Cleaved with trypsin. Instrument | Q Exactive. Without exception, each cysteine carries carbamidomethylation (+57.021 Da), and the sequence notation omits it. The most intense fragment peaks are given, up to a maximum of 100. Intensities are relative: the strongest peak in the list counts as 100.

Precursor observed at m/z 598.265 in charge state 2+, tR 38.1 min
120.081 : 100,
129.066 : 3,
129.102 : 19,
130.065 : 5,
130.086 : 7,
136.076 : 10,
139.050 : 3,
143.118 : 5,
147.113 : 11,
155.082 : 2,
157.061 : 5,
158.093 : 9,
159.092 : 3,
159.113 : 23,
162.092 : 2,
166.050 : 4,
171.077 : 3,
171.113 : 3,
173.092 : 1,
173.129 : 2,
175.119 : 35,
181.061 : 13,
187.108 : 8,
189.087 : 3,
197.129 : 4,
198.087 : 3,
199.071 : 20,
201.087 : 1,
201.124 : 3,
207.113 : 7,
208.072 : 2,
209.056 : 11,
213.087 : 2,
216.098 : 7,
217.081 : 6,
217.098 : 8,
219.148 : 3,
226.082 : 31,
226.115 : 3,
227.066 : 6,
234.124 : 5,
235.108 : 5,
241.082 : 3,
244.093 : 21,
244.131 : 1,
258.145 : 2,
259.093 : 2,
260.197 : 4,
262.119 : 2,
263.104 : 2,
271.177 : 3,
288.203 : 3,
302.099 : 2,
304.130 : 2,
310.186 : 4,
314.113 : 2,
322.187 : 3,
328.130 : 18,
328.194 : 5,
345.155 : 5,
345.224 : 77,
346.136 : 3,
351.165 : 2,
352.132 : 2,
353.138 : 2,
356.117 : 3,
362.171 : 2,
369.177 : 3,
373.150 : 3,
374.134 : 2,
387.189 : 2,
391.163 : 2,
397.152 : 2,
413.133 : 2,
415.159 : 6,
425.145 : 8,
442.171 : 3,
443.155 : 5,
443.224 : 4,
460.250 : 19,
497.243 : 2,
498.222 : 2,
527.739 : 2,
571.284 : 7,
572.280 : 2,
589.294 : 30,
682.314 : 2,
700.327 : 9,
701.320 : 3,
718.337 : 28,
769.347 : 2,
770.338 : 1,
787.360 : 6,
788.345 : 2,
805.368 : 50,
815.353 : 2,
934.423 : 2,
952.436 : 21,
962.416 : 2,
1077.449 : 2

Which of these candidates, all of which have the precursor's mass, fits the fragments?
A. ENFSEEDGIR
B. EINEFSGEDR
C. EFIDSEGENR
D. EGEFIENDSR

ENFSEEDGIR, listed as A.

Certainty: 99%
Annotation: {"immonium F": 120.08, "int(GI-CO)": 143.12, "y1-NH3": 158.09, "int(GI)": 171.11, "y1": 175.12, "int(SE-CO)": 189.09, "int(SE-H2O)": 199.07, "int(FS-CO)": 207.11, "a2": 216.10, "int(SE)": 217.08, "int(FS-H2O)": 217.10, "b2-H2O": 226.08, "b2-NH3": 227.07, "int(NF-CO)": 234.12, "int(FS)": 235.11, "int(EE-H2O)": 241.08, "b2": 244.09, "int(EE)": 259.09, "int(NF)": 262.12, "y2-NH3": 271.18, "y2": 288.20, "int(EDG)": 302.10, "y3-NH3": 328.19, "y3": 345.22, "b3-H2O": 373.15, "b3-NH3": 374.13, "b3": 391.16, "y4-NH3": 443.22, "y4": 460.25, "y5-H2O": 571.28, "y5": 589.29, "y6-H2O": 700.33, "y6": 718.34, "y7-H2O": 787.36, "y7-NH3": 788.35, "y7": 805.37, "y8-H2O": 934.42, "y8": 952.44}